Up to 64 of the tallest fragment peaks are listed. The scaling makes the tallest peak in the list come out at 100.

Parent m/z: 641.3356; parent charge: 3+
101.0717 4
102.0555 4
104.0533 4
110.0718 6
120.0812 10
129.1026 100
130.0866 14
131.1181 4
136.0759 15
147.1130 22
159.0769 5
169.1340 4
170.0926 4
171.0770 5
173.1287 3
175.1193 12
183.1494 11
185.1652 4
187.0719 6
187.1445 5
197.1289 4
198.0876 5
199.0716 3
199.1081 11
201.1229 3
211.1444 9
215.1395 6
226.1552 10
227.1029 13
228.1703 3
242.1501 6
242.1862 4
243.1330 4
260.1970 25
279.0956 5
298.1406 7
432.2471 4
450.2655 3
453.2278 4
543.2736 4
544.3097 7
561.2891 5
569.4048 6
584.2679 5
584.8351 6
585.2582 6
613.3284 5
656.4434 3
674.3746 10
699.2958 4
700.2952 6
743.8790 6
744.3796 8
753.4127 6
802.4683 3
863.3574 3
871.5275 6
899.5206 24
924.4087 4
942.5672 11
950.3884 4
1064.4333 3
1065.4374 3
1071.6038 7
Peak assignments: 147.1130 [y1], 260.1970 [y2], 432.2471 [y4], 561.2891 [y5], 674.3746 [y6], 802.4683 [y7], 899.5206 [y8], 450.2655 [y8^2+], 228.1703 [b2], 924.4087 [b8], 129.1026 [y1-18], 130.0866 [y1-17], 242.1862 [y2-18], 543.2736 [y5-18], 211.1444 [b2-17], 199.1081 [b4-17^2+], 102.0555 [imm(E)], 104.0533 [imm(M)], 136.0759 [imm(Y)]
Leading candidate: VKGEYDMTVPKLEGDLK
ID confidence: confident, 99%
Competing matches: n/a
Cleavages seen: 9 of 16 | Protein: Neuroblast differentiation-associated protein AHNAK (AHNAK, Q09666) | Location: 960-976 | Precursor neutral mass: 1920.985 Da | Residues whose order the peaks leave open: V1-K2, G3-T8, G14-D15

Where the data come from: The analysed material came from Homo sapiens. Sample details: strain: primary human umbilical vein endothelial cells (HUVEC); material: cells; extract: nuclear protein fraction; treatment: untreated control; method: Q Exactive, data-dependent label-free. Peptides were produced with trypsin as the protease. Ions fragmented via HCD.